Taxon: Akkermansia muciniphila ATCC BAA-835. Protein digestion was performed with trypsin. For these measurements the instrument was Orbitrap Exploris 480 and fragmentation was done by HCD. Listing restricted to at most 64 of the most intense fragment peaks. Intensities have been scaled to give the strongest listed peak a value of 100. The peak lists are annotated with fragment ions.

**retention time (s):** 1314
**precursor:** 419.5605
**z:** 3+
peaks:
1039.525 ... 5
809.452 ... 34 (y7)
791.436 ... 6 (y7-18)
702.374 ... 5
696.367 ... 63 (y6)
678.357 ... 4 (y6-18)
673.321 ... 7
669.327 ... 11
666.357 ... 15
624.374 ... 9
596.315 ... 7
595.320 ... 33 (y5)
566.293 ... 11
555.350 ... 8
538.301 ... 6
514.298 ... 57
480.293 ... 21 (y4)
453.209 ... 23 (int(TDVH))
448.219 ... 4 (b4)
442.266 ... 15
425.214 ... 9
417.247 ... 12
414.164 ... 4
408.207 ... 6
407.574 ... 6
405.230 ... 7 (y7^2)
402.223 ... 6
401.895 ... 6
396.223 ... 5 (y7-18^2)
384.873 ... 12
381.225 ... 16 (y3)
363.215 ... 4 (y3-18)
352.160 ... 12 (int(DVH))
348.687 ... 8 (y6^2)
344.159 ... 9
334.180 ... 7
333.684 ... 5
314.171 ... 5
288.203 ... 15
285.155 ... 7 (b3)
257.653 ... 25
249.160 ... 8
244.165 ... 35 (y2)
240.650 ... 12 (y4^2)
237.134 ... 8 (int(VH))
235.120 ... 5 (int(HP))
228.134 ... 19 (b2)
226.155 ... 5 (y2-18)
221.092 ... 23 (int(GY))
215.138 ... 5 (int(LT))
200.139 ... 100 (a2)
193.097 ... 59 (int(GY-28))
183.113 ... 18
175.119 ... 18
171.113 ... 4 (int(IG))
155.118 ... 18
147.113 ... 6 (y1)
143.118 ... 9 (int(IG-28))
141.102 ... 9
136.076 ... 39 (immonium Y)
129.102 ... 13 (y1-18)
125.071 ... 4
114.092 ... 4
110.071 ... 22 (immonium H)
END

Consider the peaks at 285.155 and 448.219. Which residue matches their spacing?
Here the gap is 163.064, a match for tyrosine (Y) with its residue mass of 163.063.

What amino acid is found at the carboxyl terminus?
It is lysine (K).

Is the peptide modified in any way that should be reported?
No modifications to list.

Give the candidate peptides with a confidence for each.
{"NIGYLTDVHPK": 0.99}
Apparently also in the isolation window: KLEALSTPELR (3+, m/z 419.58): 175.119 = y1, 288.203 = y2, 417.247 = y3, 442.266 = b4, 514.298 = y4, 555.350 = b5, 702.374 = y6